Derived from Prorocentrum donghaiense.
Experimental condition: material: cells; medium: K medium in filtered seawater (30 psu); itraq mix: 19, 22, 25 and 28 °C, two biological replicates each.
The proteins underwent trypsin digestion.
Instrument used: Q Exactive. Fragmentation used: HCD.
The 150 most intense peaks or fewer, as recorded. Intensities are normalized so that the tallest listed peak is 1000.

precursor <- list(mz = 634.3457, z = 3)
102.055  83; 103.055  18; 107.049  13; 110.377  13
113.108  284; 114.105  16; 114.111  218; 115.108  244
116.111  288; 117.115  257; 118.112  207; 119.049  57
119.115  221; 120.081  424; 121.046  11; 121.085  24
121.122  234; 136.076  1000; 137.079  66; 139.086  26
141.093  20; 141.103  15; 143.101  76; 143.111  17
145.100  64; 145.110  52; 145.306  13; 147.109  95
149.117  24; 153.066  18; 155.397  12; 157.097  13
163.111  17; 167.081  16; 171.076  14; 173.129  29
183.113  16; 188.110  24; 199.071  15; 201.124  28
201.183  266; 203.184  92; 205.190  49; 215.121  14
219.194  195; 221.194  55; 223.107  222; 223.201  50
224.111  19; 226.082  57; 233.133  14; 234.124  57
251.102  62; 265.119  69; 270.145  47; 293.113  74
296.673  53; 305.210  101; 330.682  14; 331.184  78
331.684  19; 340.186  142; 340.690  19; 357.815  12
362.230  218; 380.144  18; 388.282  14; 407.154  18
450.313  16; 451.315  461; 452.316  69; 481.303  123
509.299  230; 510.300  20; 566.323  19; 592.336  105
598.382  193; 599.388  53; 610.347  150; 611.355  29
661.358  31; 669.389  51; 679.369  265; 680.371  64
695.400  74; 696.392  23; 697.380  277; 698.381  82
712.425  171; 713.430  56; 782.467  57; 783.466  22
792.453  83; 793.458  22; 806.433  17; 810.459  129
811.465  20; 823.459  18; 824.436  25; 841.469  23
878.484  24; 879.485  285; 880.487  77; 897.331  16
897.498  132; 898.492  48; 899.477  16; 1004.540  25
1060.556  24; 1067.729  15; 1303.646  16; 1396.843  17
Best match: [iTRAQ8plex]-GFTSLSYENFK[iTRAQ8plex] - high, 99%
PTMs: an iTRAQ 8-plex tag on the N-terminus and an iTRAQ 8-plex tag on K11
Elemental formula: C74[13C]14H133N19[15N]2O25
Calculated mass: 1900.0192 Da
Precursor neutral mass: 1900.015 Da
Order not fixed by the main ion series: none
Fragment annotation: imm. E = 102.06; reporter = 113.11; reporter = 114.11; reporter = 114.11; reporter = 115.11; reporter = 116.11; reporter = 117.12; reporter = 118.11; reporter = 119.12; reporter = 121.12; imm. Y = 136.08; imm. Y M+1 = 137.08; int SL-CO = 173.13; int SL-H2O = 183.11; int SL = 201.12; int SY-CO = 223.11; int SY-CO M+1 = 224.11; int SY = 251.10; int YE-CO = 265.12; int YE = 293.11; tag ion = 305.21; b(1) = 362.23; int SYE = 380.14; int YEN = 407.15; y(1) = 451.32; y(1) M+1 = 452.32; a(2) = 481.30; b(2) = 509.30; b(2) M+1 = 510.30; b(3)-H2O = 592.34; y(2) = 598.38; y(2) M+1 = 599.39; b(3) = 610.35; b(3) M+1 = 611.36; b(4)-H2O = 679.37; b(4)-H2O M+1 = 680.37; y(3)-NH3 = 695.40; b(4) = 697.38; b(4) M+1 = 698.38; y(3) = 712.43; y(3) M+1 = 713.43; a(5) = 782.47; a(5) M+1 = 783.47; b(5)-H2O = 792.45; b(5)-H2O M+1 = 793.46; b(5) = 810.46; b(5) M+1 = 811.47; y(4)-H2O = 823.46; y(4)-NH3 = 824.44; y(4) = 841.47; b(6)-H2O = 879.49; b(6)-H2O M+1 = 880.49; b(6) = 897.50; y(5) = 1004.54; b(7) = 1060.56; b(9) = 1303.65